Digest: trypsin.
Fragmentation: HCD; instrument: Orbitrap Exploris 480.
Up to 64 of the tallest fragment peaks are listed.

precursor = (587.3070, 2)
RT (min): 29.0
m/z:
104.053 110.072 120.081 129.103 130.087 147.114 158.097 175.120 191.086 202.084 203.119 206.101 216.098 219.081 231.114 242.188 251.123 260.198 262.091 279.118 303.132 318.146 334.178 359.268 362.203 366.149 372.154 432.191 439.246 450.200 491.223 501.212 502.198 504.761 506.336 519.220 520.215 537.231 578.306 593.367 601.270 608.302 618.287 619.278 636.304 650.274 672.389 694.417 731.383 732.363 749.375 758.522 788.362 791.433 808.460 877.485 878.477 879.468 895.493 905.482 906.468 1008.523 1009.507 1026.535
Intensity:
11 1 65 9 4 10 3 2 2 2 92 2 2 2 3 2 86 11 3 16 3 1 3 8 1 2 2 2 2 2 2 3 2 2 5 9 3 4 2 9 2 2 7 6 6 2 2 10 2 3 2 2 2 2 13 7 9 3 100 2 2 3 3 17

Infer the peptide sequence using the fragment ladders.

The precursor is at m/z 587.3070, its charge is 2+, and its neutral mass is 1172.599 Da.

y series | from C-terminus | start H2O + H+ (19.018):
y1 147.114: +128.096 = K
y2 260.198: +113.084 = L/I
y3 359.268: +99.070 = V
y4 506.336: +147.068 = F
y5 593.367: +87.031 = S
y6 694.417: +101.050 = T
y7 808.460: +114.043 = N
y8 895.493: +87.033 = S
y9 1026.535: +131.042 = M
Intact peptide (MH+) less the final y ion: 147.07 = F

Stepping through the b ions from the N-terminus, beginning from a proton (1.007):
b2 279.118: +278.111 = perhaps F + M (order unknown)
b3 366.149: +87.031 = S

Matched peptide: FMSNTSFVLK. Calculated mass: 1172.590 Da. The mass differences alone cannot distinguish L from I.

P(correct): 99%
Fragment ions:
y8 895.493
a2 251.123
immonium F 120.081
y9 1026.535
b2 279.118
y7 808.460
immonium M 104.053
y2 260.198
y1 147.114
y6 694.417
y1-H2O 129.103
y5 593.367
y3 359.268
y8-H2O 877.485
y4 506.336
y1-NH3 130.087
y9-H2O 1008.523
int SNT 303.132
y9-NH3 1009.507
int SFV 334.178
int SN 202.084
y7-NH3 791.433
int MS 219.081
y8-H2O 2+ 439.246
y9-H2O 2+ 504.761
b3 366.149
y2-H2O 242.188
int NT 216.098
int MS-CO 191.086
precursor-H2O 2+ 578.306
int NTSF 450.200